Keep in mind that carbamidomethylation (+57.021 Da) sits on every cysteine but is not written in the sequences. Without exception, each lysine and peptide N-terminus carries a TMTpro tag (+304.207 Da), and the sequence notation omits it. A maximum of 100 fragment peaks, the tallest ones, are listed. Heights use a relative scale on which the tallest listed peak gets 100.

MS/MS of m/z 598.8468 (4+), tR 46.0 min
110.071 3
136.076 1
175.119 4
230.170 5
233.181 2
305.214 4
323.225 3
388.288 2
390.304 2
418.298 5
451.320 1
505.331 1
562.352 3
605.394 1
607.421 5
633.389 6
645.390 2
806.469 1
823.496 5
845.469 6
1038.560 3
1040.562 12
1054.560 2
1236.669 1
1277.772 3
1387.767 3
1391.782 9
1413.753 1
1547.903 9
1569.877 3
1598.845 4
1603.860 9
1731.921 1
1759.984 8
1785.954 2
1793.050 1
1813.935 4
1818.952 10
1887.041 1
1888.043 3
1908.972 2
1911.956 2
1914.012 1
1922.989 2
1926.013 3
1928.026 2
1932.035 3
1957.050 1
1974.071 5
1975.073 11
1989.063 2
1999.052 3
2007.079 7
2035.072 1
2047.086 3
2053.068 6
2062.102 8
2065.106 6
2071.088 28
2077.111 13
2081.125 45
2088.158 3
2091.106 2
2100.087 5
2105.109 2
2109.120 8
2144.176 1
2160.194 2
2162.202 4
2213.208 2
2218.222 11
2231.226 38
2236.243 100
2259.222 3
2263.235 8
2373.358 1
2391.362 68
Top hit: ISGAPDKYESEKR
Estimated confidence: 0.99
Molecular formula: C87[13C]21H177N21[15N]6O32 | Monoisotopic mass: 2391.3580 Da | Share of listed intensity explained: 15% | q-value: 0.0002 | From protein: Myelin-associated glycoprotein (Mag, P07722) | Taxon: Rattus norvegicus | Neutral mass: 2391.358 Da | Residues whose order the peaks leave open: P5-D6, Y8-E9, S10-E11
Annotation: immonium Y 136.076, y1 175.119, tag ion 305.214, a1 390.304, b1 418.298, b2 505.331, b3 562.352, a4 605.394, y2 607.421, b4 633.389, y4-NH3 806.469, y4 823.496, b6 845.469, b7 1277.772, y7 1547.903, b9 1569.877, y9 1759.984, b11 1785.954, y11 1888.043, y12-H2O 1957.050, y12 1975.073

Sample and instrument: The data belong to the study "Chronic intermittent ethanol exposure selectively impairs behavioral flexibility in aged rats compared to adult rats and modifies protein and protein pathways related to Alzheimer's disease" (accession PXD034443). The sample was prepared from Rattus norvegicus. Sample details: material: hippocampus; time: young adult (8 weeks old at start); tmt mix: ethanol gavage and water gavage rats; fraction: 7. Proteins were proteolysed with trypsin. Analysis was carried out on Q Exactive HF.